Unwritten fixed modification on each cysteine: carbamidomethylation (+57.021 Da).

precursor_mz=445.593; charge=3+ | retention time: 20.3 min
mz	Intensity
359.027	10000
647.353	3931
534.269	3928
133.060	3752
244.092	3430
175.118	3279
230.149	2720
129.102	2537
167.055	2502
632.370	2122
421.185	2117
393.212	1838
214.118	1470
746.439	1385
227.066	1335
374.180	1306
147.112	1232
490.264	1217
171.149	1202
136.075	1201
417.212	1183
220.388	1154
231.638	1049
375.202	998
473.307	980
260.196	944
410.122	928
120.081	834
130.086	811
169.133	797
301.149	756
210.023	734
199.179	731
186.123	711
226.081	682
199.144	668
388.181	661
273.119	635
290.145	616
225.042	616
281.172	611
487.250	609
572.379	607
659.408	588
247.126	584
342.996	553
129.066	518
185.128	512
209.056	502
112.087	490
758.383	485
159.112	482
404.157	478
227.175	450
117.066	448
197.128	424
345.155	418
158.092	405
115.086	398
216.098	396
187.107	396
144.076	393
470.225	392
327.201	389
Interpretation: TKYPVSSVNVIK
Certainty: 0.99
Also possible: none close
Modified residues: none
Molecular formula: C61H103N15O18
Calculated monoisotopic mass: 1333.7606 Da
Intensity explained: 21%
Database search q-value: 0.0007
Protein: T-complex protein 1 subunit alpha (PF3D7_1132200, Q8II43)
Protein positions: 186-197
Neutral mass: 1333.757 Da
Residues the ladder does not order: T1-K2, N9-V10
Peak labels:
  230.149 b2+
  129.102 y1-H2O+
  393.212 b3+
  746.439 y7+
  147.112 y1+
  490.264 b4+
  136.075 imm Y
  375.202 b3-H2O+
  473.307 y4+
  260.196 y2+
  130.086 y1-NH3+
  572.379 y5+
  659.408 y6+

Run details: Derived from Plasmodium falciparum 3D7. Sample conditions: material: parasite lysate (asexual erythrocytic stages); genotype: GFP-expressing control; treatment: GFP-Trap immunoprecipitation; time: asynchronous culture; medium: RPMI 1640-albumax with human erythrocytes; extract: GFP-Trap eluate, in-gel tryptic digest. Enzymatic digestion was performed using trypsin. Acquisition details: instrument Q Exactive HF, fragmentation HCD.